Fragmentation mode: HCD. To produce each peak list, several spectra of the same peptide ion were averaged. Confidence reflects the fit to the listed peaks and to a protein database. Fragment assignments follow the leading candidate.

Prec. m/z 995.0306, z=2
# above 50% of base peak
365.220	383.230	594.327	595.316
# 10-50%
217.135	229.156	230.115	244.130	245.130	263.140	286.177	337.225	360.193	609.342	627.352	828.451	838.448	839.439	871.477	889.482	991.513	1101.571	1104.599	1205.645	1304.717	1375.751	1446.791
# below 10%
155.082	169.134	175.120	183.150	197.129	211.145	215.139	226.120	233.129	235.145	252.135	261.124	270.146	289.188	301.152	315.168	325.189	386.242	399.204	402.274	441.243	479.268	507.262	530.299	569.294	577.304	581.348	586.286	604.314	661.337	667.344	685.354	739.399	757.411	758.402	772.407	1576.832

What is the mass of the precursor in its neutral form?
The value is 1988.047 Da, the product of (m/z − 1.00728) and 2.

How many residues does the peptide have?
Number of residues: 20.

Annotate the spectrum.
* 289.188 = y_3
* 402.274 = y_4
* 757.411 = y_7
* 828.451 = y_8
* 991.513 = y_9
* 1104.599 = y_10
* 1205.645 = y_11
* 1304.717 = y_12
* 1375.751 = y_13
* 1446.791 = y_14
* 301.152 = b_4
* 685.354 = b_8
* 739.399 = y_7-H2O
* 594.327 = y_11-H2O^2
* 667.344 = b_8-H2O
* 315.168 = int GGSL
* 758.402 = y_7 13C

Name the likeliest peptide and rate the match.
VGGSLEAAVTLYAEPELAAK
Probability correct: 0.95
Other possibilities: none

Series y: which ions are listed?
y3, y4, y7, y8, y9, y10, y11, y12, y13 and y14.